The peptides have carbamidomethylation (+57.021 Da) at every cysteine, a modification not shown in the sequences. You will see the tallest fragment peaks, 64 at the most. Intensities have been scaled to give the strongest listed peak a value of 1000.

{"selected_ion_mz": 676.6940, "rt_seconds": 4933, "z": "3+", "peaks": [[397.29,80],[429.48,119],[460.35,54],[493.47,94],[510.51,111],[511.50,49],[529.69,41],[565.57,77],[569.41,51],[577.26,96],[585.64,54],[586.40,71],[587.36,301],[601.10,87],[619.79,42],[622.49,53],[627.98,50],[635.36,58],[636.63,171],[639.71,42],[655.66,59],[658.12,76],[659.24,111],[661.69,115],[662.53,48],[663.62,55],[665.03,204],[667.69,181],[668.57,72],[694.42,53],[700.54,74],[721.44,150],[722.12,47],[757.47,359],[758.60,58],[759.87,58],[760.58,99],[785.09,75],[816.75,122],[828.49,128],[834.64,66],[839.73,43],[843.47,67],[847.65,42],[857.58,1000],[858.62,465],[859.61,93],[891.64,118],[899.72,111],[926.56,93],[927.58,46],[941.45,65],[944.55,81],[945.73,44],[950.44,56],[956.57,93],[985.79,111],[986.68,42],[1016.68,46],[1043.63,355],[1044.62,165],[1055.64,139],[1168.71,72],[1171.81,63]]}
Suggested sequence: M(+15.99)VNVILDKEAAAGLPEDVK (99%)
Modifications: oxidation on M1
Calculated monoisotopic mass: 2027.0609 Da
Mass error: -0.4 ppm
Explained intensity: 28%
Cleavages seen: 7 of 18
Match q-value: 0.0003
Species: Staphylococcus aureus
Stretches of unproven order: M1-V2, N3-V4, I5-A10, P15-K19
Peak annotations:
* 587.36 = y5
* 700.54 = y6 +L
* 757.47 = y7 +G
* 828.49 = y8 +A
* 899.72 = y9 +A
* 785.09 = y15^2+
* 891.64 = y17^2+ +NV
* 460.35 = b4
* 565.57 = b10^2+
* 601.10 = b11^2+ +A
* 636.63 = b12^2+ +A
* 665.03 = b13^2+ +G
* 721.44 = b14^2+ +L
* 569.41 = y5-H2O
* 758.60 = y7 iso1

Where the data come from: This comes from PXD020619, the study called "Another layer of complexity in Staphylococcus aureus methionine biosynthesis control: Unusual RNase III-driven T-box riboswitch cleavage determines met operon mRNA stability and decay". Origin (species): Staphylococcus aureus subsp. aureus str. Newman. The digest was prepared with trypsin. The method of fragmentation was CID. Fragment masses are of low resolution, good to about 0.5 m/z.